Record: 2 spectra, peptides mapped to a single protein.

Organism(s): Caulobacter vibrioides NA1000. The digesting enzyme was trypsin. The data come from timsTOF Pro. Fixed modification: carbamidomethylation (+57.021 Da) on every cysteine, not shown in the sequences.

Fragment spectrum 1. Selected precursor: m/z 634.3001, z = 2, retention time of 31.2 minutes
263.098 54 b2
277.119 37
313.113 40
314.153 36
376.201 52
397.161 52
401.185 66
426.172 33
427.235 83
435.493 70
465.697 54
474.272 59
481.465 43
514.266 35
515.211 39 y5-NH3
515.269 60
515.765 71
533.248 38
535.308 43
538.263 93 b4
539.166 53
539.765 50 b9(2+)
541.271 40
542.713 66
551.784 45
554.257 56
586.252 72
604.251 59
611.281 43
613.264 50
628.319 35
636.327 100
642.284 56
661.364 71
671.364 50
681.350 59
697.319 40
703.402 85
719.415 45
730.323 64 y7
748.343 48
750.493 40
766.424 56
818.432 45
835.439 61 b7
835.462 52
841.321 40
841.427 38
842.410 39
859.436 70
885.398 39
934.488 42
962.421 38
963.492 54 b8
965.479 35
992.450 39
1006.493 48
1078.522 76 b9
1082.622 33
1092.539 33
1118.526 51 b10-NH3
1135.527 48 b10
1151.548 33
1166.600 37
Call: DFFKPTVQDGN (almost certain)

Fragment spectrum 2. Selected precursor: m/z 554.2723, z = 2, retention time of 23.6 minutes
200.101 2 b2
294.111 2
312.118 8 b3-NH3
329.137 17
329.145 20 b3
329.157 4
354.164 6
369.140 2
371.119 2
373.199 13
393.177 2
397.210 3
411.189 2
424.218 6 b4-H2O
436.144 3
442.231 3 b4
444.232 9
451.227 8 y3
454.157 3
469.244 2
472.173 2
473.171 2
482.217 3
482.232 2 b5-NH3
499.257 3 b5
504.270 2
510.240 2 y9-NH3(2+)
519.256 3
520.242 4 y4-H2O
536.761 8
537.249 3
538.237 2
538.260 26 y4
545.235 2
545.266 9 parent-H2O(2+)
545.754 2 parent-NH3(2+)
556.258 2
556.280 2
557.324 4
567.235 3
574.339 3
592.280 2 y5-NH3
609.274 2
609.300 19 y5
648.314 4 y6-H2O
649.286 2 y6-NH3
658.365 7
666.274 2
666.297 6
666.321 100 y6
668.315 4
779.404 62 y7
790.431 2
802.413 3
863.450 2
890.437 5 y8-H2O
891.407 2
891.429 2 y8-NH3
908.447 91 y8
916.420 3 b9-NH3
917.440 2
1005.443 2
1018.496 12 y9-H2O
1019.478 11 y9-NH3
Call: AQELGASFER (almost certain)

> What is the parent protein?
2-oxoglutarate-dependent ethylene/succinate-forming enzyme (CCNA_00200, A0A0H3C4P2).

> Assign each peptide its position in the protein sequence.
AQELGASFER (22-31), DFFKPTVQDGN (157-167).

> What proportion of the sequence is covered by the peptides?
Out of 311 residues, 21; that is 7%.